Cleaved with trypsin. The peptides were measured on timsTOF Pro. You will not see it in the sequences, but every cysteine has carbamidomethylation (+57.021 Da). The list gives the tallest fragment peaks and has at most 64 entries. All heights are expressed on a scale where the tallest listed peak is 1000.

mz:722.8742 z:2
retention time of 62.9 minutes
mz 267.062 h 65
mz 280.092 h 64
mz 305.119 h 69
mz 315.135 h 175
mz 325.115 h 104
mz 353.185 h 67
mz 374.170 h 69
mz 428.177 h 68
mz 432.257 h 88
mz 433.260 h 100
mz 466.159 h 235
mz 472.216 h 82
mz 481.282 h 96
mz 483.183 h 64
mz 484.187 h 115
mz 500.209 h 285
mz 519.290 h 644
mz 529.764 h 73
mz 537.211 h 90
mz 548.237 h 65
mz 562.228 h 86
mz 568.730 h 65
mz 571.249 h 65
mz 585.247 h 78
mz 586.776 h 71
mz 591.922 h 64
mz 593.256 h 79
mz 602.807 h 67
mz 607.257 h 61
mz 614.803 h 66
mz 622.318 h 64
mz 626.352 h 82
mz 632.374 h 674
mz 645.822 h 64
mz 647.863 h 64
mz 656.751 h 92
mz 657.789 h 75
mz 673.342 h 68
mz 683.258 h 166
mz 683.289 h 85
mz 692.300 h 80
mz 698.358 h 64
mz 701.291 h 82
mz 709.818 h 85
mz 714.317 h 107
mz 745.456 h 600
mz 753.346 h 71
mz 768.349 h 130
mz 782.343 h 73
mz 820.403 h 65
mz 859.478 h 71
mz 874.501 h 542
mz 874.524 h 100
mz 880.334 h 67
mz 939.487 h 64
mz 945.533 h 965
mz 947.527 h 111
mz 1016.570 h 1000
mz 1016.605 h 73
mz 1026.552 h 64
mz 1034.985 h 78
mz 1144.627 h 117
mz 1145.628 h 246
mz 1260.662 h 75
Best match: NADQAAELLSLGSR
ID confidence: 0.99
Annotation:
m/z 432.26: y4+
m/z 472.22: a5+
m/z 483.18: b5-NH3+
m/z 500.21: b5+
m/z 519.29: y5+
m/z 571.25: b6+
m/z 632.37: y6+
m/z 683.26: b7-NH3+
m/z 745.46: y7+
m/z 874.50: y8+
m/z 945.53: y9+
m/z 1016.57: y10+
m/z 1144.63: y11+